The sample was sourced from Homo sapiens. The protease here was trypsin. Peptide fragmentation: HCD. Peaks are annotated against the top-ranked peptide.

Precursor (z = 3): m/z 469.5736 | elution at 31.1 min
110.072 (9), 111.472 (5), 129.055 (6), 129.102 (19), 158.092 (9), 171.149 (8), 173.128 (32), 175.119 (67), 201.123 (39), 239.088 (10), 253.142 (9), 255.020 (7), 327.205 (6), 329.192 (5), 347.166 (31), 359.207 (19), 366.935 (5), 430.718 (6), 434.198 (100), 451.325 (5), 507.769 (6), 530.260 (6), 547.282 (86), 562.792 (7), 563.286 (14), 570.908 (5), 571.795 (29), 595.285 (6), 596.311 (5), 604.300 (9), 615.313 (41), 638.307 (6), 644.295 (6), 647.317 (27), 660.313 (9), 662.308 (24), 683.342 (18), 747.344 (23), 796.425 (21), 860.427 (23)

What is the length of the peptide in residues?
Peptide length = 12 residues.

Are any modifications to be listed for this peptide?
Yes. To be listed: oxidation on M5.

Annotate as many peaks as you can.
{"y4": 434.198, "y5": 547.282, "y1": 175.119, "y11-CH4SO^2": 615.313, "b2": 201.123, "a2": 173.128, "y3": 347.166, "y11^2": 647.317, "y6": 662.308, "b7": 860.427, "b7-CH4SO": 796.425, "y1-NH3": 158.092, "b7^2": 430.718, "y6-H2O": 644.295, "y10-NH3^2": 595.285, "y5-NH3": 530.260, "y11-H2O^2": 638.307}

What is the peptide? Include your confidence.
{"LSQRM[Oxidation]LDISGDR": "99%"}

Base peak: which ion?
The ion y4 gives the peak at m/z 434.198; it corresponds to the last 4 residues (SGDR), charge 1+.

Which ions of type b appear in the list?
b2 and b7.

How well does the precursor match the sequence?
Referenced to the computed m/z of 469.5734, the error is +0.4 ppm.